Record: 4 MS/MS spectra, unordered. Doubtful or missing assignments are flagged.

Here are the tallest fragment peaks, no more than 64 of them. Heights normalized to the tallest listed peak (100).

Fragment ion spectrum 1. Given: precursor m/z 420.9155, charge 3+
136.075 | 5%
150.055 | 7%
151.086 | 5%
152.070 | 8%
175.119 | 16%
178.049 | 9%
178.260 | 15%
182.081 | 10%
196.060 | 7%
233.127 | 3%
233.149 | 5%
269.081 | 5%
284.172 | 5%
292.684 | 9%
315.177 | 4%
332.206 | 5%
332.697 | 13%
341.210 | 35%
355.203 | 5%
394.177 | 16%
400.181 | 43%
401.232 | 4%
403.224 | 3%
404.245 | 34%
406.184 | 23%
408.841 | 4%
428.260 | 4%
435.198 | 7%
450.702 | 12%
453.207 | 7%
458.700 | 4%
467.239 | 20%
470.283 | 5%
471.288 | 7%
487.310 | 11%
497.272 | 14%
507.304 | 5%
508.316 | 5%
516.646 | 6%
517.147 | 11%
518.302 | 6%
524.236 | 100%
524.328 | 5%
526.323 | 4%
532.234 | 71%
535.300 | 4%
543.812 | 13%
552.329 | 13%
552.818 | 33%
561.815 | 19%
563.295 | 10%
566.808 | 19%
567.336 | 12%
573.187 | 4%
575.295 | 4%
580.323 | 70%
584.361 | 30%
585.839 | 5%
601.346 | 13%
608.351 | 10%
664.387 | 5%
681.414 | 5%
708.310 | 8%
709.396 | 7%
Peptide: RYFLPPGVRR (near certain)
Chemical formula: C59H93N19O12; Theoretical neutral mass: 1259.7251 Da; Precursor neutral mass: 1259.725 Da
Labelled peaks: Y immonium 136.075, y1 175.119, y5-NH3 2+ 284.172, y5 2+ 292.684, y6-NH3 2+ 332.697, y6 2+ 341.210, b3 467.239, y4-NH3 470.283, y8 2+ 471.288, y4 487.310, internal PPGVR 507.304, b9-NH3 2+ 535.300, b9 2+ 543.812, a4 552.329, y9 2+ 552.818, b4-NH3 563.295, y5-NH3 567.336, b4 580.323, y5 584.361, y6-NH3 664.387, y6 681.414

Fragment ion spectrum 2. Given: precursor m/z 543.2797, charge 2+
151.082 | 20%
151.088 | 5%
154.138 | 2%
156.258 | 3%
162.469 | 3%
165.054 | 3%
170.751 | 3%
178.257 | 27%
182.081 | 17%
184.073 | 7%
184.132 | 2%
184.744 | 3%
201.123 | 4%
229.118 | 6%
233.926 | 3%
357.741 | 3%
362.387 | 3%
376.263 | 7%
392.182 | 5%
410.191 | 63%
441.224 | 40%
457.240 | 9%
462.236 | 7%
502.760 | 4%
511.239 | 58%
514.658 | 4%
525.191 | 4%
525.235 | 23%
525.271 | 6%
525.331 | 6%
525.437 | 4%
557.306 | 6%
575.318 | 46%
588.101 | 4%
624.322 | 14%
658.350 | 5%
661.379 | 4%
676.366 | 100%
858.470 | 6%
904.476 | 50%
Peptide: NSLFLTDLY (very likely)
Chemical formula: C51H76N10O16; Theoretical neutral mass: 1084.5441 Da; Precursor neutral mass: 1084.545 Da
Labelled peaks: y1 182.081, b2-H2O 184.073, internal SL 201.123, internal DL 229.118, y3-H2O 392.182, y3 410.191, b4 462.236, y4 511.239, b5-H2O 557.306, b5 575.318, y5 624.322, b6-H2O 658.350, b6 676.366, b8 904.476

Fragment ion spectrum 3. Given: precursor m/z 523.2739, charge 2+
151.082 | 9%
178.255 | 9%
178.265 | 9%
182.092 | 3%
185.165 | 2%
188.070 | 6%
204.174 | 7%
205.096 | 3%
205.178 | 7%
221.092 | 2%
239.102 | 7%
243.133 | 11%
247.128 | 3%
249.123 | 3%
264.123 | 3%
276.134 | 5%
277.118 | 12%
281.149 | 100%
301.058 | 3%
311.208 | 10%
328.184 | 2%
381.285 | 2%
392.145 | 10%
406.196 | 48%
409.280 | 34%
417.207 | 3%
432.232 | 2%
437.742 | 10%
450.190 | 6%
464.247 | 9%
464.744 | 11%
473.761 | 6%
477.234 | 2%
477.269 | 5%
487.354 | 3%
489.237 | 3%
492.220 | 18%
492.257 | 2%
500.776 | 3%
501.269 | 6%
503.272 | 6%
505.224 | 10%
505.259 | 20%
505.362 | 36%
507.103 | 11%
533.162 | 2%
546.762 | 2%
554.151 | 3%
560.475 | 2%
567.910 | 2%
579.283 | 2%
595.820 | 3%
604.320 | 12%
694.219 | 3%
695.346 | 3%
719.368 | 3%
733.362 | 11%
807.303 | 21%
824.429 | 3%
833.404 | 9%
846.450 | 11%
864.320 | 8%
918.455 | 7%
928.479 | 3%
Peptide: QAIETARAW (very likely)
Chemical formula: C46H72N14O14; Theoretical neutral mass: 1044.5352 Da; Precursor neutral mass: 1044.533 Da
Labelled peaks: b2-H2O 182.092, y1 205.096, y2 276.134, y3 432.232, y4 503.272, y5 604.320, y6 733.362, b8-NH3 824.429, y7 846.450

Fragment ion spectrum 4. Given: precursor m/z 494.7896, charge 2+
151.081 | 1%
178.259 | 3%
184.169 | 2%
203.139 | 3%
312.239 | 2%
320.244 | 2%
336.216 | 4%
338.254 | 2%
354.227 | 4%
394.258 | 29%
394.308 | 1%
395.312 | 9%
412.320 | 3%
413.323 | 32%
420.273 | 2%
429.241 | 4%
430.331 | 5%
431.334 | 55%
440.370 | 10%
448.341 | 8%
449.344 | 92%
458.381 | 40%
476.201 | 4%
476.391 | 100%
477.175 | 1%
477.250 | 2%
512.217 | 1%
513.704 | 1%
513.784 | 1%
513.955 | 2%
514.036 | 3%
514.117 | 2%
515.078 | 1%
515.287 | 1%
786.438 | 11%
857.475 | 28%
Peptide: IPIFTDVAL (long shot)
Precursor neutral mass: 987.565 Da
Labelled peaks: y2 203.139, b7 786.438, b8 857.475

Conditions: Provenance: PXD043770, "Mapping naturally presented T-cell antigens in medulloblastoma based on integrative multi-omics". The sample was prepared from Homo sapiens. No protease step here; the peptides were measured undigested. Fragmentation: CID; instrument: Orbitrap Fusion Lumos.